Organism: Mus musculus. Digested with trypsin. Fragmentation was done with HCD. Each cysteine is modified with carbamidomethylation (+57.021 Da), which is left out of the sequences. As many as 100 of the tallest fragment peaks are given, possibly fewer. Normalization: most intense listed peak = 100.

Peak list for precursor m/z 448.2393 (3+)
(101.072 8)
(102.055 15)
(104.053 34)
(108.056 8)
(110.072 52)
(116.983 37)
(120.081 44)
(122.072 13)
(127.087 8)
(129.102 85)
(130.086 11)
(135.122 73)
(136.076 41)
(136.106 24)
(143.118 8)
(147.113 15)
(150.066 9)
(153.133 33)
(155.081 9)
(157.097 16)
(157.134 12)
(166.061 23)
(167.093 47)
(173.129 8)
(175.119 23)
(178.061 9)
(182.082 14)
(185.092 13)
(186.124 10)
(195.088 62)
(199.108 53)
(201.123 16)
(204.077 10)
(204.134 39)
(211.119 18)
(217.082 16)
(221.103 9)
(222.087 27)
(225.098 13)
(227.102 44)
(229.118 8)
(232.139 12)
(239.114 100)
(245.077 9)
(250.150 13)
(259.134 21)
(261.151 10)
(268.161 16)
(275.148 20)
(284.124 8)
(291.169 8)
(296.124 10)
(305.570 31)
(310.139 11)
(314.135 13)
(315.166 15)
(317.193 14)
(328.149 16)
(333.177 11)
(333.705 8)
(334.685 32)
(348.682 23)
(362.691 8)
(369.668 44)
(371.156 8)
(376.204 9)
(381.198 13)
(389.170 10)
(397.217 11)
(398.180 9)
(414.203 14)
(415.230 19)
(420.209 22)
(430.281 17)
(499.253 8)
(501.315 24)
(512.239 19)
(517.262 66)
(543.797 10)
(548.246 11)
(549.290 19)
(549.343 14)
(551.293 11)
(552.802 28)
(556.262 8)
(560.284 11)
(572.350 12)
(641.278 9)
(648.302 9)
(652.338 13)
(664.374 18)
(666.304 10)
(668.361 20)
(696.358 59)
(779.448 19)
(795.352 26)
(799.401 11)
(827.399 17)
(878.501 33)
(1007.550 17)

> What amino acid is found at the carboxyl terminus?
Lysine [K].

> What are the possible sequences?
THPETLDK(+6)FDK(+6) - almost certain

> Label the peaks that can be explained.
102.06 -> imm E, 110.07 -> imm H, 120.08 -> imm F, 135.12 -> y1-H2O, 136.11 -> y1-NH3, 153.13 -> y1, 211.12 -> a2, 221.10 -> b2-H2O, 239.11 -> b2, 250.15 -> y2-H2O, 268.16 -> y2, 310.14 -> internal-PET-H2O, 328.15 -> internal-PET, 397.22 -> y3-H2O, 415.23 -> y3, 543.80 -> y9-H2O++, 548.25 -> b5-H2O, 549.34 -> y4, 552.80 -> y9++, 556.26 -> internal-PETLD, 664.37 -> y5, 878.50 -> y7, 1007.55 -> y8